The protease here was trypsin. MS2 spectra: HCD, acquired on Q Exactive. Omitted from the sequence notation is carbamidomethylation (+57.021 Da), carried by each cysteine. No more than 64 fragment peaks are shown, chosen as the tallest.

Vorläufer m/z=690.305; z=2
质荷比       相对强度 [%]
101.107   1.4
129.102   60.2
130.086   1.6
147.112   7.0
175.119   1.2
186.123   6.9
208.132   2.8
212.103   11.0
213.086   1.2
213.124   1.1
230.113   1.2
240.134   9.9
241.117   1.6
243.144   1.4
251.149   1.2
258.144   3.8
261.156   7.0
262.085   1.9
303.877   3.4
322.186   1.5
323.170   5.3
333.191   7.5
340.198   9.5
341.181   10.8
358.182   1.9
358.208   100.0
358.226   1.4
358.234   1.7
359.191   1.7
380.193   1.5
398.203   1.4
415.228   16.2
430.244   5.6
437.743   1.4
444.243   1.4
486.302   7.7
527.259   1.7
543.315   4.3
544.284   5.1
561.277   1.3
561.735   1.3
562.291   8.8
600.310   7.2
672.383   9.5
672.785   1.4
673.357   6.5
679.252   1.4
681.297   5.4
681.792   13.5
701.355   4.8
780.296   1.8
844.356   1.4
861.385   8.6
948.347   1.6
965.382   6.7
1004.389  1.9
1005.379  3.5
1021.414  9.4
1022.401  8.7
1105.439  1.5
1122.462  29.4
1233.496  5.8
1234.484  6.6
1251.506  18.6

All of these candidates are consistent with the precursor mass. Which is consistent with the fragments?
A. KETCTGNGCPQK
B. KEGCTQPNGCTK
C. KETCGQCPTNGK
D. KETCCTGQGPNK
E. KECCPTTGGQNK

Option D. How many b and y ions match? 10 for A, 6 for B, 9 for C, 18 for D and 7 for E.

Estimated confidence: confident
Peak identities: 101.107 -> a1, 129.102 -> y1-H2O, 130.086 -> y1-NH3, 147.112 -> y1, 212.103 -> int PN, 240.134 -> b2-H2O, 241.117 -> b2-NH3, 243.144 -> y2-H2O, 258.144 -> b2, 261.156 -> y2, 262.085 -> int TC, 340.198 -> y3-H2O, 341.181 -> b3-H2O, 358.208 -> y3, 359.191 -> b3, 398.203 -> y4-NH3, 415.228 -> y4, 561.735 -> y10++, 600.310 -> y6, 679.252 -> b5, 681.297 -> parent-H2O++, 681.792 -> parent-NH3++, 701.355 -> y7, 780.296 -> b6, 844.356 -> y8-NH3, 861.385 -> y8, 948.347 -> b8-NH3, 965.382 -> b8, 1004.389 -> b9-H2O, 1005.379 -> b9-NH3, 1021.414 -> y9, 1022.401 -> b9, 1105.439 -> y10-NH3, 1122.462 -> y10, 1233.496 -> b11, 1234.484 -> y11-NH3, 1251.506 -> y11